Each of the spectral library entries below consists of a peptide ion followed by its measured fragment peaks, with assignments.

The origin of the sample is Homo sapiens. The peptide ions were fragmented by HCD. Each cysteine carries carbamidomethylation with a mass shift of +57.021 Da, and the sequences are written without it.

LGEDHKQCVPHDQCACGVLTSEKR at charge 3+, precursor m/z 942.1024
110.070	8	H immonium
111.016	10	?
132.999	7	?
175.119	58	y1
226.426	7	?
235.118	9	internal PH
303.213	39	y2
524.245	13	a5
552.238	32	b5
620.335	8	y5
651.312	7	b11++
651.811	8	b11++ isotope
680.334	34	b6
696.330	9	y12-NH3++
705.326	9	?
708.819	29	b12++
733.418	22	y6
772.844	12	b13++
804.048	48	?
804.371	65	?
879.403	100	y15++
888.384	11	b15++
889.507	31	y8
928.937	8	y16++
936.101	24	prec-H2O+++
936.422	62	prec-NH3+++
968.417	9	b8
969.434	9	?
1046.440	10	b18++
1049.531	31	y9
1064.471	14	y18-NH3++
1067.491	57	b9
1072.981	27	y18++
1103.982	9	?
1120.568	13	y10
1137.031	12	y19++
1262.053	10	?
1280.631	8	?
1408.661	13	y12
1523.707	12	y13
Confidence: 0.99